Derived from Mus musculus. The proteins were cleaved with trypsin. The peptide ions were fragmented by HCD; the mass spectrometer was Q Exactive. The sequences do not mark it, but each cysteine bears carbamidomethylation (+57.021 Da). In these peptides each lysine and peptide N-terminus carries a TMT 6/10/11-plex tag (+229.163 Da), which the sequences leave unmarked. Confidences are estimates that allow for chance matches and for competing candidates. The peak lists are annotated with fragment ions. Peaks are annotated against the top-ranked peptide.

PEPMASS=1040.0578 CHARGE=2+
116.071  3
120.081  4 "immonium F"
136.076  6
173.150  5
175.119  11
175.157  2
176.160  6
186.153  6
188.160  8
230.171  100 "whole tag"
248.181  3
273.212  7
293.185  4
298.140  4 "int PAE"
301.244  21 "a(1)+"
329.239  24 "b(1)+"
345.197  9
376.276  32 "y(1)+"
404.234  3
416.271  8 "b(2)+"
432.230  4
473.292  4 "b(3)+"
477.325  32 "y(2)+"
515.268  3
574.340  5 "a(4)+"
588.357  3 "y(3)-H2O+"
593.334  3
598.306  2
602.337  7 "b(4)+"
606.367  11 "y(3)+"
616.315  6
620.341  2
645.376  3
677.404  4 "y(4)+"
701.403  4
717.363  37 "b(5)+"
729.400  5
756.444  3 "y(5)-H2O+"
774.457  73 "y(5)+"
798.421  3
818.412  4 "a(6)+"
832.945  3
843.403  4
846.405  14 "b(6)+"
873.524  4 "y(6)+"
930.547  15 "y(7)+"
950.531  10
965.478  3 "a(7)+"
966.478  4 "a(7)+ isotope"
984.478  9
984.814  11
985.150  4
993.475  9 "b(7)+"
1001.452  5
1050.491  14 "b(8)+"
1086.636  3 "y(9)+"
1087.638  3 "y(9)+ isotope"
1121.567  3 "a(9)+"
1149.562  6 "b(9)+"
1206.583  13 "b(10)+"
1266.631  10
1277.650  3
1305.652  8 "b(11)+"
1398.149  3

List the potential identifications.
VSGEN(deam)EFGVGVPAETK - 99%

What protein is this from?
Titin (Ttn, A2ASS6), residues 28140 to 28155.